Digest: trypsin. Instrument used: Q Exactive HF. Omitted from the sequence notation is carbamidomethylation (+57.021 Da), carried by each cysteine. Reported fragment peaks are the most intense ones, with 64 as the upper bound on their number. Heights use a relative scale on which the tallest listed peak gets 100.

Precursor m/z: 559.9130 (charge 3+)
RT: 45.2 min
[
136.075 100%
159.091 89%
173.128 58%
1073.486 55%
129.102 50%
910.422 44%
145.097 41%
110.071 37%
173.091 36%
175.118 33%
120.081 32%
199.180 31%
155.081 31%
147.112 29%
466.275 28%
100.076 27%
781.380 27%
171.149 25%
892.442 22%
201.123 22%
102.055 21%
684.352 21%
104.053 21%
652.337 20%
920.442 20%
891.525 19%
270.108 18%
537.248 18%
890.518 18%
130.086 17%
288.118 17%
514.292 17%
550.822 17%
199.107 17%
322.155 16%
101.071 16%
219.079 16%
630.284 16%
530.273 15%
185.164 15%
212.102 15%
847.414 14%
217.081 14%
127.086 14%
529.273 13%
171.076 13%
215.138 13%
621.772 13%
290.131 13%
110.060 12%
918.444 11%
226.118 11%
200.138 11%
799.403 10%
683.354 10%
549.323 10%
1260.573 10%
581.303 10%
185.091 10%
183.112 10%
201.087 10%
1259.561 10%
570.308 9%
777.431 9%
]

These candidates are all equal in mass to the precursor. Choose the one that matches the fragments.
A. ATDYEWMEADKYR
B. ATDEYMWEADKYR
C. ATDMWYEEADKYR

Result: C, ATDMWYEEADKYR. Matched ions (b and y): 7 for A, 7 for B and 12 for C.

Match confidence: 99%
Fragment matches: 136.075 = immonium Y, 159.091 = immonium W, 1073.486 = y8, 910.422 = y7, 145.097 = a2, 173.091 = b2, 175.118 = y1, 155.081 = b2-H2O, 466.275 = y3, 781.380 = y6, 102.055 = immonium E, 104.053 = immonium M, 652.337 = y5, 270.108 = b3-H2O, 537.248 = y8^2+, 288.118 = b3, 630.284 = y9^2+, 217.081 = internal TD, 621.772 = y9-NH3^2+, 1260.573 = y9 iso1, 581.303 = y4, 201.087 = internal EA, 1259.561 = y9